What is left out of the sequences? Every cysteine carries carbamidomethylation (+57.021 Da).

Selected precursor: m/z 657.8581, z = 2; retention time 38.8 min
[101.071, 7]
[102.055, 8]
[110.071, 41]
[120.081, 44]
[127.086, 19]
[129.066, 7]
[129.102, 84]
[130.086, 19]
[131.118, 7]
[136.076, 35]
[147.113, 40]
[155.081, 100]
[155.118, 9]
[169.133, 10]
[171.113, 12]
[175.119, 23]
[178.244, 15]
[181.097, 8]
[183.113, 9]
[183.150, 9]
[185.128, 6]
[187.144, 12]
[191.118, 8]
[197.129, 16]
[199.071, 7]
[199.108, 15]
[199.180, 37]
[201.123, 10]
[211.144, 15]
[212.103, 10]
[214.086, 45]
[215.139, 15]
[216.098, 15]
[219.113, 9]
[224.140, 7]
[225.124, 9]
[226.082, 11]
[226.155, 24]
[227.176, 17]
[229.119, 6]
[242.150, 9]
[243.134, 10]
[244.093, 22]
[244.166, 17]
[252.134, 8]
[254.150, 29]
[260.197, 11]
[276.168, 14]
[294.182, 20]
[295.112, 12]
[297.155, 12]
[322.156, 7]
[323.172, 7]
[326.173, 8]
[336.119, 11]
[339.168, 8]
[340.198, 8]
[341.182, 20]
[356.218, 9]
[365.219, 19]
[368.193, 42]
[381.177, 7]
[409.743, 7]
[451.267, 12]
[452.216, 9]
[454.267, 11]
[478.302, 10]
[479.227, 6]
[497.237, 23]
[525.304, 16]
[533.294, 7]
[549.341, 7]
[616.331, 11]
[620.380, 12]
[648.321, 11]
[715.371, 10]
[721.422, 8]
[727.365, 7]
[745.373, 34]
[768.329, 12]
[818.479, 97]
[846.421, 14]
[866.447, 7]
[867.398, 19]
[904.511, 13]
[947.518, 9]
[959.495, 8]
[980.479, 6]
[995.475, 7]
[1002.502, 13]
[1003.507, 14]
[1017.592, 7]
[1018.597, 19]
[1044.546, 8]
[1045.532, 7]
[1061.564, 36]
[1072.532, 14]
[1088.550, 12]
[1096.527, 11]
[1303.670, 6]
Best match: [Delta:H(2)C(2)]-AGVNEPTAALAFK (90%)
Mods: an acetaldehyde adduct on the N-terminus; Mass error: +2.8 ppm; Matched intensity: 44%; Species: Prevotella intermedia; Residues the ladder does not order: A1-G2
Fragment matches:
147.11  y1
294.18  y2
365.22  y3
478.30  y4
549.34  y5
620.38  y6
721.42  y7
818.48  y8
409.74  y8 2+
947.52  y9
1061.56  y10
155.08  b2
254.15  b3
368.19  b4
497.24  b5
129.10  y1-H2O
130.09  y1-NH3
1044.55  y10-NH3
479.23  b5-H2O
127.09  a2
226.16  a3
340.20  a4
341.18  internal PTAA
454.27  internal PTAAL
525.30  internal PTAALA
102.06  immonium E
120.08  immonium F

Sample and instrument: Sample source (organism): Prevotella intermedia ATCC 25611 = DSM 20706. Sample conditions: strain: ATCC 25611; medium: brain-heart infusion and tryptic soy broth with hemin, vitamin K and cysteine; time: 24 h growth. Proteins were proteolysed with trypsin. Acquired on Orbitrap Fusion Lumos.